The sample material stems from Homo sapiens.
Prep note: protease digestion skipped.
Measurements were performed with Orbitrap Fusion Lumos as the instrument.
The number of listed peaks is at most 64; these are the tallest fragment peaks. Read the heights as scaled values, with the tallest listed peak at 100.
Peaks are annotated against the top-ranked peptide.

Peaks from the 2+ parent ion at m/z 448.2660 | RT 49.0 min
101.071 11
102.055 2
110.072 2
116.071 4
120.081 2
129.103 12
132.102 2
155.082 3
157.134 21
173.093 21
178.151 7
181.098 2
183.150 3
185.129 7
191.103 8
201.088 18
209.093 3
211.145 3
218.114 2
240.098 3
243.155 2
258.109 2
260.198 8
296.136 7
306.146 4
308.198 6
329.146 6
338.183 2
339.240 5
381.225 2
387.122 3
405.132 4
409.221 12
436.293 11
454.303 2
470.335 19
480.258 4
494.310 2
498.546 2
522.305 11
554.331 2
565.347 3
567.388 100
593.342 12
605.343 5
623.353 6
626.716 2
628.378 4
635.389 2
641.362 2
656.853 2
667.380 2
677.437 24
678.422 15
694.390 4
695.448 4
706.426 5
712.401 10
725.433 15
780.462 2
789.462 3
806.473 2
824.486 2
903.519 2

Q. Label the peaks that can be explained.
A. y1 = 132.102; y2 = 260.198; y4 = 470.335; y5 = 567.388; y6 = 695.448; y7 = 824.486; b2 = 201.088; b3 = 329.146; y6-NH3 = 678.422; y7-H2O = 806.473; a2 = 173.093; int PL-CO = 183.150; int PL = 211.145; int EQ-H2O = 240.098; int EQ = 258.109; int PPL = 308.198; int PLK = 339.240; int PPLK = 436.293; immonium Q = 101.071; immonium E = 102.055

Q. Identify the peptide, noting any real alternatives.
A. AEQPPLKL
Match probability: 99%
Runners-up: -